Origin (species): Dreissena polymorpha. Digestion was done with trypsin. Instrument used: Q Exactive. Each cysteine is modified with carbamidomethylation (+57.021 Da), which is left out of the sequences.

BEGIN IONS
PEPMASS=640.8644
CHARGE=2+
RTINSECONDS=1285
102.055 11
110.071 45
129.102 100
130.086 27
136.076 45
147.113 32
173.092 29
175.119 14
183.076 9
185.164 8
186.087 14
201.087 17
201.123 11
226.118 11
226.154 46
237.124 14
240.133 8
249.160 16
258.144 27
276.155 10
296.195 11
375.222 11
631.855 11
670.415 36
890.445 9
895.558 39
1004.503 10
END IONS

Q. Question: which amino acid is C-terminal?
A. The residue is lysine (K).

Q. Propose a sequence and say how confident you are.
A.
* EAANPKPVVVEK (high)

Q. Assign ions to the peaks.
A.
- 102.055: a1+
- 129.102: y1-H2O+
- 130.086: y1-NH3+
- 147.113: y1+
- 173.092: a2+
- 183.076: b2-H2O+
- 186.087: internal-AN
- 201.087: b2+
- 226.154: internal-PK
- 258.144: y2-H2O+
- 276.155: y2+
- 296.195: internal-PVV
- 375.222: y3+
- 631.855: precursor-H2O++
- 670.415: y6+
- 895.558: y8+

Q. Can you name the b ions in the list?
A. b2.